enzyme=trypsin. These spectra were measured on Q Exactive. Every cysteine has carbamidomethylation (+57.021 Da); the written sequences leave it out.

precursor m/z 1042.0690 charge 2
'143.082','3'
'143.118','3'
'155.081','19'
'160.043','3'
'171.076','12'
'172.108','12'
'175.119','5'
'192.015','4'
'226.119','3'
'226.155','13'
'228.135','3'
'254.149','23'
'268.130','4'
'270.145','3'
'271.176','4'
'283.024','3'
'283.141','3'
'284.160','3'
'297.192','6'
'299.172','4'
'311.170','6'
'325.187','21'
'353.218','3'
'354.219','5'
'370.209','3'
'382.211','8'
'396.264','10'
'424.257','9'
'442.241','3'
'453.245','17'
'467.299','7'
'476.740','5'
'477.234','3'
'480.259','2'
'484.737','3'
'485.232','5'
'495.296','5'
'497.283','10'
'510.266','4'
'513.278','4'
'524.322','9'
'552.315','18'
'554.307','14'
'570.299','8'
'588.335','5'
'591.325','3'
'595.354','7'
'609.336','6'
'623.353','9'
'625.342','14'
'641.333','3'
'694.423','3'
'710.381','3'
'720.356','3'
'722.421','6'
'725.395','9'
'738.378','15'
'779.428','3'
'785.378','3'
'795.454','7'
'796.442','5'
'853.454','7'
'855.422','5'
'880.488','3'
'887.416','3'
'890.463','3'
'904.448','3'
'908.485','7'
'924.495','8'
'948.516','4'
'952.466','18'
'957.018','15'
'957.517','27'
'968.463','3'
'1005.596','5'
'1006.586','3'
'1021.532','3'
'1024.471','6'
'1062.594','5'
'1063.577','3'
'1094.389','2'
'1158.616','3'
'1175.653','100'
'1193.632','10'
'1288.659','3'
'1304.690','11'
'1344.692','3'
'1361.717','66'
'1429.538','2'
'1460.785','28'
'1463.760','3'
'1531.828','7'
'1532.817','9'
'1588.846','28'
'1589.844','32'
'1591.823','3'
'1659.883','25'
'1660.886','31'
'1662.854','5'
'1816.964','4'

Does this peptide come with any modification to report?
Yes, it has oxidation on P12.

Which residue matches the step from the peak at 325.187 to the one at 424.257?
Gap 99.070: valine (V), residue mass 99.068.

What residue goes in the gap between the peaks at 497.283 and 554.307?
The spacing of 57.024 matches glycine (G), whose residue mass is 57.021.

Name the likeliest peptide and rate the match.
{"GLPGVAGAVGEP[Oxidation]GPLGIAGPPGAR": "probable"}

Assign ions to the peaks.
y13 (1175.65), y15 (1361.72), y18 iso1 (1589.84), y19 iso1 (1660.89), y16 (1460.79), y18 (1588.85), y22++ iso1 (957.52), y19 (1659.88), internal PGV (254.15), b4 (325.19), internal PG (155.08), b7 (552.32), internal PGVAGA (453.25), y22++ (957.02), y7 (625.34), y6 (554.31), internal P[Oxidation]G (171.08), y14 (1304.69), y5 (497.28), a7 (524.32), b5 (424.26), b8 (623.35), internal PGVAG (382.21), y17 (1531.83), a8 (595.35), y9 (795.45), a6 (467.30), b11 (908.49), b9 (722.42), a4 (297.19), y13++ (588.34), y1 (175.12), b6 (495.30), internal P[Oxidation]GP (268.13), internal VAGA (299.17), a9 (694.42), a2 (143.12), y15-NH3 (1344.69), internal AGP (226.12), internal GVA (228.14), internal P[Oxidation]G-CO (143.08), a11 (880.49), b12 (1021.53), y5-NH3 (480.26)

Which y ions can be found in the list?
y1, y5, y6, y7, y9, y13, y14, y15, y16, y17, y18, y19 and y22.

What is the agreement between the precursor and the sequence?
The theoretical value, m/z 1042.0684, yields a relative error of +0.6 ppm.

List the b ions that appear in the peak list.
b4, b5, b6, b7, b8, b9, b11 and b12.